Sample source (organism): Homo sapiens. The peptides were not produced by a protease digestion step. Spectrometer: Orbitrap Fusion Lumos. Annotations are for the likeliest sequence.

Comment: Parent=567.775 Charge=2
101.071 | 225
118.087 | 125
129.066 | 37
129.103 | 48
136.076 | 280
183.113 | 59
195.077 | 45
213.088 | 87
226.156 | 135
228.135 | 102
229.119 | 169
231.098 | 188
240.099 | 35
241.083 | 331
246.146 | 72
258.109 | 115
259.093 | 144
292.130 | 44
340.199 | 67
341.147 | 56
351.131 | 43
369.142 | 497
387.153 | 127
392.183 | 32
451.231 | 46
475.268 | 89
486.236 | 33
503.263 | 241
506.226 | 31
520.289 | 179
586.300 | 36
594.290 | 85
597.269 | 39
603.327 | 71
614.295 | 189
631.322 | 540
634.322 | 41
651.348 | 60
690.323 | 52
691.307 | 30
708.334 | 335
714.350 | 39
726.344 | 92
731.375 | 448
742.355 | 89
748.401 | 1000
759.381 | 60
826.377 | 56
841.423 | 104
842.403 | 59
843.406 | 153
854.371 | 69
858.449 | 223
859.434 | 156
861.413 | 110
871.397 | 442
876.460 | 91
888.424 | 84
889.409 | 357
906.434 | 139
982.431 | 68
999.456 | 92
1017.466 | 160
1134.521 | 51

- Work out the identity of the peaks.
  118.087 [y(1)] | 246.146 [y(2)] | 651.348 [y(5)] | 748.401 [y(6)] | 876.460 [y(7)] | 259.093 [b(2)] | 387.153 [b(3)] | 726.344 [b(6)] | 889.409 [b(7)] | 1017.466 [b(8)] | 228.135 [y(2)-H2O] | 229.119 [y(2)-NH3] | 392.183 [y(3)-NH3] | 506.226 [y(4)-NH3] | 634.322 [y(5)-NH3] | 731.375 [y(6)-NH3] | 859.434 [y(7)-NH3] | 241.083 [b(2)-H2O] | 369.142 [b(3)-H2O] | 594.290 [b(5)-H2O] | 708.334 [b(6)-H2O] | 871.397 [b(7)-H2O] | 999.456 [b(8)-H2O] | 231.098 [a(2)] | 861.413 [a(7)] | 226.156 [internal PK] | 240.099 [internal EQ-H2O] | 258.109 [internal EQ] | 292.130 [internal YQ] | 340.199 [internal PKN] | 503.263 [internal PKNY] | 631.322 [internal PKNYQ] | 101.071 [Imm-Q] | 136.076 [Imm-Y]

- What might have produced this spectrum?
  1. EEQPKNYQV (confidence 0.99)

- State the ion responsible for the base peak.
  The ion y(6) accounts for m/z 748.401: the last 6 residues (PKNYQV), charge 1+.

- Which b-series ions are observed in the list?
  b2, b3, b6, b7 and b8.

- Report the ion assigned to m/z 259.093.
  m/z 259.093 is identified as b(2), representing the first 2 residues (EE), charge 1+.

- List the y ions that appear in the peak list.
  y1, y2, y5, y6 and y7.